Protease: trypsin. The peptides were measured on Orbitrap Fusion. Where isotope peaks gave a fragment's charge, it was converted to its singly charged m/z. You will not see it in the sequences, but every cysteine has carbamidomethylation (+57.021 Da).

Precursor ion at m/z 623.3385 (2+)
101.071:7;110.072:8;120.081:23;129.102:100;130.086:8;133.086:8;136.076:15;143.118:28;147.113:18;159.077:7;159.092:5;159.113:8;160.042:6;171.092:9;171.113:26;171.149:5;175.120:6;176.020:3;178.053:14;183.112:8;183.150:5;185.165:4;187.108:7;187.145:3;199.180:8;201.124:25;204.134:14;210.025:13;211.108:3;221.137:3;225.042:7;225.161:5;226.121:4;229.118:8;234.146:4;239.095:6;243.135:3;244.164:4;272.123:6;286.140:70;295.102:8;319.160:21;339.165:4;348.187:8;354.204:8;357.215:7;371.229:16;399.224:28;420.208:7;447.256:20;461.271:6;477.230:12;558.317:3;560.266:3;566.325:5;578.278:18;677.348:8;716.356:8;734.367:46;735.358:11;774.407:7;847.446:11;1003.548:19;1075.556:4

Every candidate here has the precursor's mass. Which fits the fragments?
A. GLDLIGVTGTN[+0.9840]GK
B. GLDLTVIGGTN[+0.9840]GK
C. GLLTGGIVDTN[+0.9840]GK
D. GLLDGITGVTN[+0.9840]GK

A
Matching the b and y ions to the spectrum gives 13 for A, 10 for B, 6 for C and 9 for D.

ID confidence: very high
Peak assignments: 147.113 -> y1+ | 204.134 -> y2+ | 319.160 -> y3+ | 420.208 -> y4+ | 477.230 -> y5+ | 578.278 -> y6+ | 677.348 -> y7+ | 734.367 -> y8+ | 847.446 -> y9+ | 1075.556 -> y11+ | 171.113 -> b2+ | 286.140 -> b3+ | 399.224 -> b4+ | 129.102 -> y1-H2O+ | 130.086 -> y1-NH3+ | 187.108 -> y2-NH3+ | 560.266 -> y6-H2O+ | 716.356 -> y8-H2O+ | 143.118 -> a2+ | 371.229 -> a4+ | 159.077 -> internal-TG | 183.112 -> internal-VT-H2O | 201.124 -> internal-VT | 229.118 -> internal-LD